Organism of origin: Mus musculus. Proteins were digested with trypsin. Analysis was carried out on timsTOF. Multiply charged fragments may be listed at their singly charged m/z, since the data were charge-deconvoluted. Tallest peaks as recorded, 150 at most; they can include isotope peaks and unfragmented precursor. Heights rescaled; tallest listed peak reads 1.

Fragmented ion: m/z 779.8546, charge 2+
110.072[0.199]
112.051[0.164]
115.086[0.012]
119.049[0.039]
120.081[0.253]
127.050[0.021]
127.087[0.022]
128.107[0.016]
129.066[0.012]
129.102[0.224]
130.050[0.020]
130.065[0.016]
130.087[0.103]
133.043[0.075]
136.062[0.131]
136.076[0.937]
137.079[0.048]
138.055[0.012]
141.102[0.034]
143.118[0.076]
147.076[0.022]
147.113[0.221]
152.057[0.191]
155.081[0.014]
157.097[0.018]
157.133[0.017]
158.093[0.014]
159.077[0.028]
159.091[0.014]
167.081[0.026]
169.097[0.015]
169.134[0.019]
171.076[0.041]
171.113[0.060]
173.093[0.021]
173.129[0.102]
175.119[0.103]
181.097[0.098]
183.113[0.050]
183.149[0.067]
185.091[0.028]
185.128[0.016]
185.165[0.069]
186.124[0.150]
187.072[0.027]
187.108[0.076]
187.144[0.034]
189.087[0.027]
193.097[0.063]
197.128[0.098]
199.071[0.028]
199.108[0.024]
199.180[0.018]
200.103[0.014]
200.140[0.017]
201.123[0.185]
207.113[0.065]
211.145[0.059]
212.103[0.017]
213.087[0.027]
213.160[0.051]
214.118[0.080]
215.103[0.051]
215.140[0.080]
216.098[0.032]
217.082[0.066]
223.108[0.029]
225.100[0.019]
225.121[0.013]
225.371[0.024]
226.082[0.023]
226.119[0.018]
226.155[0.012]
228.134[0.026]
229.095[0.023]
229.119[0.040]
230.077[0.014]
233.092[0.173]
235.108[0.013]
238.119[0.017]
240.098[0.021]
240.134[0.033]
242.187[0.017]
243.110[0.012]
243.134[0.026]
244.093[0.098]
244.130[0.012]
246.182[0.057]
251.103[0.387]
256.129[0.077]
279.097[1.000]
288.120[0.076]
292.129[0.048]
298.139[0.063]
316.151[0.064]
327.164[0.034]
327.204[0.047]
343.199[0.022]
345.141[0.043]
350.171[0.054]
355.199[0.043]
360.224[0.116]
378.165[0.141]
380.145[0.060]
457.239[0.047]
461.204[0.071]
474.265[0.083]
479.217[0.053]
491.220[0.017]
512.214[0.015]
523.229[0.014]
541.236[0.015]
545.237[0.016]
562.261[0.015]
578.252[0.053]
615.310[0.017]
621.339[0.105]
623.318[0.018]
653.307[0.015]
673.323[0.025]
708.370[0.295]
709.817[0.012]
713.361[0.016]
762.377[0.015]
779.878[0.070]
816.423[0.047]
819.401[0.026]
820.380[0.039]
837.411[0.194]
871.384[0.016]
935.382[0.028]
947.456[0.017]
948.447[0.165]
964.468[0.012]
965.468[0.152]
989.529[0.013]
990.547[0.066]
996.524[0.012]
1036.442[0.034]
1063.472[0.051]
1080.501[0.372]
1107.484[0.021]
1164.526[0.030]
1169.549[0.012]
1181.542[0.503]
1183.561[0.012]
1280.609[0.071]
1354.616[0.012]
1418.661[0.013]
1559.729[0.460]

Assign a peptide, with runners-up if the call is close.
1) YDVTDQESFNNVK: 0.99

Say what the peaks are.
m/z 120.081: imm F
m/z 129.102: y1-18
m/z 130.087: y1-17
m/z 136.076: imm Y
m/z 137.079: imm Y isotope
m/z 147.113: y1
m/z 173.129: int. VT-28
m/z 183.113: int. VT-18
m/z 186.124: int. NV-28
m/z 187.108: int. DV-28
m/z 189.087: int. TD-28
m/z 199.071: int. TD-18
m/z 201.123: int. VT
m/z 207.113: int. SF-28
m/z 214.118: int. NV
m/z 215.103: int. DV
m/z 216.098: int. DQ-28
m/z 217.082: int. TD
m/z 229.095: int. NN
m/z 235.108: int. SF
m/z 244.093: int. DQ
m/z 246.182: y2
m/z 251.103: a2
m/z 279.097: b2
m/z 298.139: int. DVT-18
m/z 316.151: int. DVT
m/z 343.199: y3-17
m/z 345.141: int. TDQ
m/z 350.171: a3
m/z 360.224: y3
m/z 378.165: b3
m/z 457.239: y4-17
m/z 461.204: b4-18
m/z 474.265: y4
m/z 479.217: b4
m/z 621.339: y5
m/z 708.370: y6
m/z 819.401: y7-18
m/z 820.380: y7-17
m/z 837.411: y7
m/z 947.456: y8-18
m/z 948.447: y8-17
m/z 965.468: y8
m/z 1063.472: y9-17
m/z 1080.501: y9
m/z 1164.526: y10-17
m/z 1181.542: y10
m/z 1280.609: y11

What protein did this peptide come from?
Ras-related protein Rab-1A (Rab1a, P62821), residues 91 to 103.